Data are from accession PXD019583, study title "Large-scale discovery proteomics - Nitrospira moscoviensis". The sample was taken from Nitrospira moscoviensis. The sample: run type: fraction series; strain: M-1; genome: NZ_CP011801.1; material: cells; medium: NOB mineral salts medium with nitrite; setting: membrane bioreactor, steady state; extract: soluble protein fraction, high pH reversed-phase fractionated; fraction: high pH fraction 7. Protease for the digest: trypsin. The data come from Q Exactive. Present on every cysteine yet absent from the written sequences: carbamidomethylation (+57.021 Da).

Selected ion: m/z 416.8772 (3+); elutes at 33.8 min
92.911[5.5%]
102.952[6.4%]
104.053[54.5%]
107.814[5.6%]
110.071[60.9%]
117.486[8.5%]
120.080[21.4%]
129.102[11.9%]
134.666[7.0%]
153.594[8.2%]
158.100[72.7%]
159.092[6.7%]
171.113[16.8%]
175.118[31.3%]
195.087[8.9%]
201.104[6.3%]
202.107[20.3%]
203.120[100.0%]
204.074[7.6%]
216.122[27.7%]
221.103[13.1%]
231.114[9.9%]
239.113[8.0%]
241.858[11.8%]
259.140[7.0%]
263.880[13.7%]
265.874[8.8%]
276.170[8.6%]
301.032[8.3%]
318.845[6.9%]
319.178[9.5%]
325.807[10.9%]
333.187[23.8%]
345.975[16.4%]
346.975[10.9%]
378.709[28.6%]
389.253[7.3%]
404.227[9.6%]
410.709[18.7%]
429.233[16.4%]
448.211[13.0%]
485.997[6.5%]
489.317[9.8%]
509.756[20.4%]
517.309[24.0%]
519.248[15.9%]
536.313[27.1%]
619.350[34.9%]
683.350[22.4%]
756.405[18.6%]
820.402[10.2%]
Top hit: MVPTHM(ox)FLTR - high
Monoisotopic mass: 1247.6155 Da; Precursor mass error: -4.6 ppm; Bond coverage: 7 of 9; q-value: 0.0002; Protein: Pyruvoyl-dependent arginine decarboxylase AaxB (pdaD, A0A0K2GIA2); Protein positions: 1-10; Order taken from the database: M1-V2, P3-T4
Ions assigned:
92.911[5.5%] (?)
102.952[6.4%] (?)
104.053[54.5%] (immonium M)
107.814[5.6%] (?)
110.071[60.9%] (immonium H)
117.486[8.5%] (?)
120.080[21.4%] (immonium F)
129.102[11.9%] (?)
134.666[7.0%] (?)
153.594[8.2%] (?)
158.100[72.7%] (?)
159.092[6.7%] (?)
171.113[16.8%] (?)
175.118[31.3%] (y1)
195.087[8.9%] (?)
201.104[6.3%] (?)
202.107[20.3%] (?)
203.120[100.0%] (a2)
204.074[7.6%] (?)
216.122[27.7%] (?)
221.103[13.1%] (internal-TH-H2O)
231.114[9.9%] (b2)
239.113[8.0%] (internal-TH)
241.858[11.8%] (?)
259.140[7.0%] (y2-NH3)
263.880[13.7%] (?)
265.874[8.8%] (?)
276.170[8.6%] (y2)
301.032[8.3%] (?)
318.845[6.9%] (?)
319.178[9.5%] (?)
325.807[10.9%] (?)
333.187[23.8%] (?)
345.975[16.4%] (?)
346.975[10.9%] (?)
378.709[28.6%] (y6-CH4SO^2)
389.253[7.3%] (y3)
404.227[9.6%] (?)
410.709[18.7%] (y6^2)
429.233[16.4%] (?)
448.211[13.0%] (?)
485.997[6.5%] (?)
489.317[9.8%] (?)
509.756[20.4%] (y8^2)
517.309[24.0%] (?)
519.248[15.9%] (?)
536.313[27.1%] (y4)
619.350[34.9%] (y5-CH4SO)
683.350[22.4%] (y5)
756.405[18.6%] (?)
820.402[10.2%] (y6)